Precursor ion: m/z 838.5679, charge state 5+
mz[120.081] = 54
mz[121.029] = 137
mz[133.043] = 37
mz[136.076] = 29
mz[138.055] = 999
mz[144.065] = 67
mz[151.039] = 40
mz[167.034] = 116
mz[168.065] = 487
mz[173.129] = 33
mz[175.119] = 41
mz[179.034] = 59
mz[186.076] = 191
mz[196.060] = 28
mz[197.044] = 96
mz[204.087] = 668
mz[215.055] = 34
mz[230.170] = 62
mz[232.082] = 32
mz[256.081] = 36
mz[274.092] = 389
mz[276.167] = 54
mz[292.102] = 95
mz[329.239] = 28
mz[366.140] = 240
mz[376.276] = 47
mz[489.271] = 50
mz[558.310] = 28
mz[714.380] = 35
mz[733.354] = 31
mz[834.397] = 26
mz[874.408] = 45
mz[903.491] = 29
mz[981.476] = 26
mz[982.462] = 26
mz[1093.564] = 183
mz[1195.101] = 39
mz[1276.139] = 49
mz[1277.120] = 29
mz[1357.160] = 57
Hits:
1. [+229.1629]-VC[+57.0215]PQC[+57.0215]PLLAPLN[+2204.7724]DTR picked at isotope +1 [high]
Share of listed intensity explained: 80% | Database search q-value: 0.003 | Protein: Alpha-2-HS-glycoprotein (AHSG, A0A8C0P2U0) | Position in protein: 145-159 | Taxon: Canis lupus
Peak assignments: 175.119 -> y1+; 276.167 -> y2+; 329.239 -> b1+; 489.271 -> b2+; 714.380 -> b4+; 874.408 -> b5+; 138.055 -> ox HexNAc fragment; 144.065 -> ox HexNAc fragment; 168.065 -> ox HexNAc-2H2O; 186.076 -> ox HexNAc-H2O; 204.087 -> ox HexNAc; 274.092 -> ox NeuAc-H2O; 292.102 -> ox NeuAc; 366.140 -> ox HexHexNAc; 1093.564 -> Y1++; 1195.101 -> Y2++; 1276.139 -> Y3++; 1357.160 -> Y4++; 133.043 -> imm(C(cam)); 230.170 -> tag ion

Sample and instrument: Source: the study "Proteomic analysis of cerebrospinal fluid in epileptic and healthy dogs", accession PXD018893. The origin of the sample is Canis lupus familiaris. Recorded for this sample: material: cerebrospinal fluid. Proteolysis was carried out with trypsin. The instrument in this experiment was Q Exactive Plus.